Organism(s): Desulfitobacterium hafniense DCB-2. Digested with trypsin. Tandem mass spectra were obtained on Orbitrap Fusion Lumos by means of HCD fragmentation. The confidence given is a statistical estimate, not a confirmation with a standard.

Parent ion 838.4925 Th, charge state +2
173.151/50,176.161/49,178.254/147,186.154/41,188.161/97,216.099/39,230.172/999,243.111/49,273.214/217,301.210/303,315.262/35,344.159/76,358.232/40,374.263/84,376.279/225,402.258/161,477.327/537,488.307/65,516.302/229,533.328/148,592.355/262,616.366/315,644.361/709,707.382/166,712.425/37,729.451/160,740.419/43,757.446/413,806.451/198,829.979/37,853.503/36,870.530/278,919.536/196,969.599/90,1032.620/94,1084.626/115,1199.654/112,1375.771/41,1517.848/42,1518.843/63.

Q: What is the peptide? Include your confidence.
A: (+229.16)-ATNQILVDDTK(+229.16)
P(correct): 0.99
Also possible: none

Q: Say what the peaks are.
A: 376.28 is y1, 477.33 is y2, 592.36 is y3, 707.38 is y4, 806.45 is y5, 919.54 is y6, 1032.62 is y7, 1375.77 is y10, 301.21 is b1, 402.26 is b2, 516.30 is b3, 644.36 is b4, 757.45 is b5, 870.53 is b6, 969.60 is b7, 1084.63 is b8, 1199.65 is b9, 740.42 is b5-NH3, 853.50 is b6-NH3, 273.21 is a1, 374.26 is a2, 488.31 is a3, 616.37 is a4, 729.45 is a5, 829.98 is parent-NH3^2, 216.10 is internal-TN, 243.11 is internal-NQ, 344.16 is internal-TNQ, 230.17 is cleaved tag

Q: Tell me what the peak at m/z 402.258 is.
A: The signal at m/z 402.258 is annotated b2: the first 2 residues (AT), charge 1+.